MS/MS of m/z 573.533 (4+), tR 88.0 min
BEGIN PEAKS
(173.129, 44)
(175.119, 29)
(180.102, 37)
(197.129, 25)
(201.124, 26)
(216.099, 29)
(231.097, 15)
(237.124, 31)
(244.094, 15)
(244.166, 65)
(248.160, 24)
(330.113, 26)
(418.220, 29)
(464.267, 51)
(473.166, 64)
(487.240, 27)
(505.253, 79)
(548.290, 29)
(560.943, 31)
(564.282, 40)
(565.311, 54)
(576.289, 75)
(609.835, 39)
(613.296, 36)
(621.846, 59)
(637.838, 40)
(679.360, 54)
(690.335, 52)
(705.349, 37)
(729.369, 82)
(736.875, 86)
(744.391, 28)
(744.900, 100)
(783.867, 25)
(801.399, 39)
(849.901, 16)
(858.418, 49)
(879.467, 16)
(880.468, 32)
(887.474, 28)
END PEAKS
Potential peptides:
1) RFNSANEDN(+0.98)VTQVRTFYTK: 85%
2) other: 15%
PTMs: deamidation on N9
Explained intensity: 35%
Cleavages seen: 8 of 18
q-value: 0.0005
Source protein: Catalase (Cat, P24270)
Position in protein: 431-449
Protein's organism: Mus musculus
Measured neutral mass: 2290.103 Da
Order not fixed by the main ion series: R1-N3, V10-Y17, T18-K19
Assignments: y2 248.160, y10^2+ 621.846, y11^2+ 679.360, y12^2+ 736.875, y13^2+ 801.399, y14^2+ 858.418, b3 418.220, b4 505.253, b5 576.289, b6 690.335, y14-NH3^2+ 849.901, b4-H2O 487.240

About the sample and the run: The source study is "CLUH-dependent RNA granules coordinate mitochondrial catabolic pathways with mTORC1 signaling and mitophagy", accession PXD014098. The origin of the sample is Mus musculus. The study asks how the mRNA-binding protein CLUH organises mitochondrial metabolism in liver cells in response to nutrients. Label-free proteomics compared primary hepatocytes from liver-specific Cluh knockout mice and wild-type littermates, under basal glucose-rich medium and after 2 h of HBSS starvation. Experimental condition: material: primary hepatocytes; genotype: liver-specific Cluh knockout. Peptides were produced with trypsin as the protease. Fragmentation: HCD; instrument: Q Exactive.